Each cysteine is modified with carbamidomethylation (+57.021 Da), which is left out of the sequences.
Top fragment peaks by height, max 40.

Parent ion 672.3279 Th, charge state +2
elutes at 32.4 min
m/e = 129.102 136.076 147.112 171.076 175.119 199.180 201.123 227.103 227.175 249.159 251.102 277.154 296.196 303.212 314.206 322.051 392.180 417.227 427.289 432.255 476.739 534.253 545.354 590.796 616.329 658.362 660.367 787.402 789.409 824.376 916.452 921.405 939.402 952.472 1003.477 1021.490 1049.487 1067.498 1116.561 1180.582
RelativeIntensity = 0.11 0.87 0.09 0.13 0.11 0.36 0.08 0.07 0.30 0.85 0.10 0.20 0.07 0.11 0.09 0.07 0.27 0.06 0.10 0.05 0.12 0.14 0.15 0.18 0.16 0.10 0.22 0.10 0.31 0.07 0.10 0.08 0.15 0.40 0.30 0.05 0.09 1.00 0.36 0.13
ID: YLDYEDLERK [0.99]
Monoisotopic mass: 1342.6405 Da | Error: +0.6 ppm | Explained intensity: 62% | Cleavages seen: 8 of 9 | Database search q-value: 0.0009 | Measured neutral mass: 1342.641 Da | Order not fixed by the main ion series: D6-L7
Fragment annotation: 147.112: y1 +K; 303.212: y2 +R; 432.255: y3 +E; 660.367: y5 +DL; 789.409: y6 +E; 952.472: y7 +Y; 476.739: y7 2+; 1067.498: y8 +D; 534.253: y8 2+; 1180.582: y9 +L; 590.796: y9 2+; 277.154: b2 +YL; 392.180: b3 +D; 129.102: y1-H2O; 1049.487: y8-H2O; 249.159: a2; 136.076: imm Y

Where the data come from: Experimental condition: run type: standard; material: synthetic tryptic peptide pool. Acquisition: HCD on Orbitrap Fusion ETD. The sample consists of synthetic peptides.